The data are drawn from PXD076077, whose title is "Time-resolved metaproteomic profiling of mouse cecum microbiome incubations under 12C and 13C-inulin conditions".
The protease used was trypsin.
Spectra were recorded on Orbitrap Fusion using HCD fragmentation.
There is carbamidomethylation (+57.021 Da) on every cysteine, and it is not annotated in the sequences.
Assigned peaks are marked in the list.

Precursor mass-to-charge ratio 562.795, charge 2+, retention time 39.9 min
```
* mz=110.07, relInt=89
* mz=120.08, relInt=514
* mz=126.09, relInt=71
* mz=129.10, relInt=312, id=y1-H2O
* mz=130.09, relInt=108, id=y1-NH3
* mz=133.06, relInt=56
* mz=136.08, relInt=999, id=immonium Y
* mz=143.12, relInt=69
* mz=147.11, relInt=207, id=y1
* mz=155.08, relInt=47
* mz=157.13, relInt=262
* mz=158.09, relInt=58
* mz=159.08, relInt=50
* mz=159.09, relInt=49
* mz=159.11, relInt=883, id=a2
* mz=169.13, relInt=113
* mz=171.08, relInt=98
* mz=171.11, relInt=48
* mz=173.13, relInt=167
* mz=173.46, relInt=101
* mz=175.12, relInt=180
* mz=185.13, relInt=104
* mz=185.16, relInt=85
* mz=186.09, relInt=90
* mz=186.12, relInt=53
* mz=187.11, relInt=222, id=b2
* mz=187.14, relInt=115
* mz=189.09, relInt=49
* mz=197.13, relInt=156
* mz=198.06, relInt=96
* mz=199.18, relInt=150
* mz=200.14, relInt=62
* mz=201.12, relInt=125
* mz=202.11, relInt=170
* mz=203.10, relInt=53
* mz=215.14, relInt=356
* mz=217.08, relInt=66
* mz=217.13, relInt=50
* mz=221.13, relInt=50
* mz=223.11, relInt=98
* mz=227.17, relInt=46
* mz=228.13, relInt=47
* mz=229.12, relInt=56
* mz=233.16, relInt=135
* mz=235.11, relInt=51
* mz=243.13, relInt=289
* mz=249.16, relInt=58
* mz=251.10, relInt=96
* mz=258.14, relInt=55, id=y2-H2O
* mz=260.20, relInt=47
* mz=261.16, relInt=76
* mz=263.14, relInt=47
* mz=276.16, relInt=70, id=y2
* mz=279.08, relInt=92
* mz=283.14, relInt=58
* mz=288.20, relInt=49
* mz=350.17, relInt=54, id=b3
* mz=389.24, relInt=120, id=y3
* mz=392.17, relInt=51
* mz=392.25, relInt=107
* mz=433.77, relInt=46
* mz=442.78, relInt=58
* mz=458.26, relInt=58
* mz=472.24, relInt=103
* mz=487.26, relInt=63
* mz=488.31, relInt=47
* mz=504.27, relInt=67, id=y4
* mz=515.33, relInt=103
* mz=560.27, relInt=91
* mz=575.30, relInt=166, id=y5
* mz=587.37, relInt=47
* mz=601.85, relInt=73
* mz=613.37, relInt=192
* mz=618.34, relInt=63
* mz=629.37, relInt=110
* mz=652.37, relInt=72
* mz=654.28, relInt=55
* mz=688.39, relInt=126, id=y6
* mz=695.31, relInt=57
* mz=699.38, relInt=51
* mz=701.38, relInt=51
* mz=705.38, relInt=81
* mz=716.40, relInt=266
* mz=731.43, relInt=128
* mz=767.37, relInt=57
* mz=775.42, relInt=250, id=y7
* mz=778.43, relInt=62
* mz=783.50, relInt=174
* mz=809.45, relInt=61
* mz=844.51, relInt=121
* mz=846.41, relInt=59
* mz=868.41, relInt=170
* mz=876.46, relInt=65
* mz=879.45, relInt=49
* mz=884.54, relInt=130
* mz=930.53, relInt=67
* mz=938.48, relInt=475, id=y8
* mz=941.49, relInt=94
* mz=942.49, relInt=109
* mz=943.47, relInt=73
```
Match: SVYSIADIEK [0.99]
PTMs: none
Chemical formula: C50H81N11O18
Calculated monoisotopic mass: 1123.5761 Da
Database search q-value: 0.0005
Neutral mass: 1123.575 Da
Order not fixed by the main ion series: S1-V2